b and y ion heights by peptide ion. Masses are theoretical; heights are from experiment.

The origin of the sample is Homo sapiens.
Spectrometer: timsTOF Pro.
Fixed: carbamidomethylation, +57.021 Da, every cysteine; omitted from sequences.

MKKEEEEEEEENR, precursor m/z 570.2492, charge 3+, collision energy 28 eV
289.162 60 y2
418.204 33 y3
517.229 55 b8^2
547.247 63 y4
646.323 48 b5
661.255 100 y10^2
676.290 70 y5
775.365 35 b6
789.350 58 y12^2
805.332 40 y6
904.408 16 b7
1033.451 12 b8

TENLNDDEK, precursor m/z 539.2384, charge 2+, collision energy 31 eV
231.098 48 b2
276.155 65 y2
391.182 41 y3
506.209 28 y4
620.252 60 y5
733.336 78 y6
847.379 100 y7
976.422 42 y8

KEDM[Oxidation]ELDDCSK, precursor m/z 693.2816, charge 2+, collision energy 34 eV
373.172 69 b3
509.202 91 y4
624.229 93 y5
737.313 100 y6
762.334 78 b6
866.356 22 y7
877.361 74 b7
1128.418 75 y9
1152.418 66 b9
1257.461 58 y10

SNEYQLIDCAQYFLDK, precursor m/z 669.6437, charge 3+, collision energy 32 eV
494.188 91 b4
522.292 100 y4
622.247 79 b5
685.356 74 y5
735.331 92 b6
813.414 30 y6
848.415 97 b7
884.451 60 y7
963.442 97 b8
1044.482 55 y8
1159.509 93 y9

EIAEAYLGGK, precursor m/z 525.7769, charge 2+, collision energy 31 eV
204.134 78 y2
261.156 59 y3
374.240 52 y4
537.303 37 y5
608.340 100 y6
737.383 55 y7
808.420 47 y8

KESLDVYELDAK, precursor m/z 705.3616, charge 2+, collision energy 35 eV
258.145 54 b2
446.261 50 y4
458.261 43 b4
575.304 35 y5
672.356 37 b6
738.367 100 y6
835.420 41 b7
837.435 18 y7
952.462 43 y8
964.462 27 b8
1065.546 36 y9
1077.546 6 b9
1152.578 33 y10
1192.573 46 b10
1281.621 55 y11